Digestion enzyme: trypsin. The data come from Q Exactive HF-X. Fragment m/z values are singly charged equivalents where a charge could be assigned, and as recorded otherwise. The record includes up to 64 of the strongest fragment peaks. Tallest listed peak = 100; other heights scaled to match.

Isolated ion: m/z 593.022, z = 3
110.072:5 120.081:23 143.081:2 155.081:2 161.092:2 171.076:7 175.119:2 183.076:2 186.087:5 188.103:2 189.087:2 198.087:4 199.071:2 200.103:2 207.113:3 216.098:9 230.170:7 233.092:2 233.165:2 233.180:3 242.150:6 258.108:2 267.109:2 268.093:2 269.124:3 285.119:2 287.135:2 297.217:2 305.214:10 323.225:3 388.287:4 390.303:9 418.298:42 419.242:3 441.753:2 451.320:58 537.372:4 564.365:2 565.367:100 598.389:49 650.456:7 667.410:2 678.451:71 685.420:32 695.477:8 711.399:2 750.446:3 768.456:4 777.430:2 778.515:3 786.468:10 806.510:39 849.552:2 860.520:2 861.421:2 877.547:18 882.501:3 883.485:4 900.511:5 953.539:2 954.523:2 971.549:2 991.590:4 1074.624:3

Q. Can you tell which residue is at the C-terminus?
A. Lysine, i.e. K.

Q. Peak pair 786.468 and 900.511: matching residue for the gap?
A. Gap 114.043: asparagine (N), residue mass 114.043.

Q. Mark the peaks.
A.
- 451.320: y1 +K(+304.21)
- 598.389: y2 +F
- 685.420: y3 +S
- 786.468: y4 +T
- 900.511: y5 +N
- 971.549: y6 +A
- 418.298: b1 +(+304.21)-I
- 565.367: b2 +F
- 678.451: b3 +L
- 806.510: b4 +Q
- 877.547: b5 +A
- 991.590: b6 +N
- 667.410: y3-H2O
- 768.456: y4-H2O
- 882.501: y5-H2O
- 883.485: y5-NH3
- 441.753: y5-H2O++
- 953.539: y6-H2O
- 954.523: y6-NH3
- 860.520: b5-NH3
- 1074.624: b7-H2O
- 390.303: a1
- 537.372: a2
- 650.456: a3
- 778.515: a4
- 849.552: a5
- 161.092: internal TS-CO
- 171.076: internal TS-H2O
- 186.087: internal AN
- 188.103: internal NT-CO
- 189.087: internal TS
- 198.087: internal NT-H2O
- 200.103: internal QA
- 216.098: internal NT
- 242.150: internal LQ
- 269.124: internal ANT-H2O
- 287.135: internal ANT
- 120.081: imm(F)
- 305.214: intact tag

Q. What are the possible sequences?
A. (+304.21)-IFLQANTSFK(+304.21) - secure

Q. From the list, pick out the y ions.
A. y1, y2, y3, y4, y5 and y6.

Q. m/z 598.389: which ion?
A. The identity of the m/z 598.389 peak is y2: the last 2 residues (FK), charge 1+.

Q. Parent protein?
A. Long-chain-fatty-acid--CoA ligase (ACSL1, A0A9F2QTX3), residues 377 to 386.